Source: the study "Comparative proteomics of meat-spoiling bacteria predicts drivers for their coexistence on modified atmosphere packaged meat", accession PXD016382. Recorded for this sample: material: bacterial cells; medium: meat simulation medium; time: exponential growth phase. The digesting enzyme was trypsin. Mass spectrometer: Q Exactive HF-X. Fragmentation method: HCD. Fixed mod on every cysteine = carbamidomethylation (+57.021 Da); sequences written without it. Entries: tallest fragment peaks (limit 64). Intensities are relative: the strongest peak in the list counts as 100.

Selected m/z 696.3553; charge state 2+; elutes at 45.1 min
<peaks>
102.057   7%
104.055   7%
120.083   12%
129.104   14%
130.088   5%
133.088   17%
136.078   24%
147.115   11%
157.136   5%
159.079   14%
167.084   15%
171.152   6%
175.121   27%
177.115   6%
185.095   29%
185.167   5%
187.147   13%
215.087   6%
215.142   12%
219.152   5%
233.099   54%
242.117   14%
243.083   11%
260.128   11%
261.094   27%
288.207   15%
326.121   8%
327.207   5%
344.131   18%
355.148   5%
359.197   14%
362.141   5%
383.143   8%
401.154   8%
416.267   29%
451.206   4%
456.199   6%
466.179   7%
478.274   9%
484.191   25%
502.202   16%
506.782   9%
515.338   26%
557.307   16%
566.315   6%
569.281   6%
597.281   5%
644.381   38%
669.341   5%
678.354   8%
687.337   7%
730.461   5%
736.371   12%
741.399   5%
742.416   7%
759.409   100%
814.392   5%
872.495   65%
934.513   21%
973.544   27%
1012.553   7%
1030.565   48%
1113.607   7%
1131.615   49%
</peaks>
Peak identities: y1+ +R 175.121, y2+ +I 288.207, y3+ +Q 416.267, y4+ +V 515.338, y5+ +E 644.381, y6+ +D 759.409, y7+ +L 872.495, y8+ +T 973.544, y9+ +G 1030.565, y10+ +T 1131.615, y10++ 566.315, b2+ +EM 261.094, b3+ +T 362.141, y6-H2O+ 741.399, y8-H2O++ 478.274, y9-H2O+ 1012.553, y9-H2O++ 506.782, y10-H2O+ 1113.607, y10-H2O++ 557.307, b2-H2O+ 243.083, b3-H2O+ 344.131, b4-H2O+ 401.154, b5-H2O+ 502.202, a1+ 102.057, a2+ 233.099, TG internal 159.079, TL-CO internal 187.147, TL internal 215.142, TGT-H2O internal 242.117, TGT internal 260.128, immonium M 104.055
Sequence: EMTGTLDEVQIR
Match confidence: confident
Calculated mass: 1390.6762 Da
Error: +14.2 ppm
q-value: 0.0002
Protein: Tex family protein (RAK27_02240, A0AAW9K2F2)
Protein positions: 47-58
Measured neutral mass: 1390.696 Da
Residues whose order the peaks leave open: E1-M2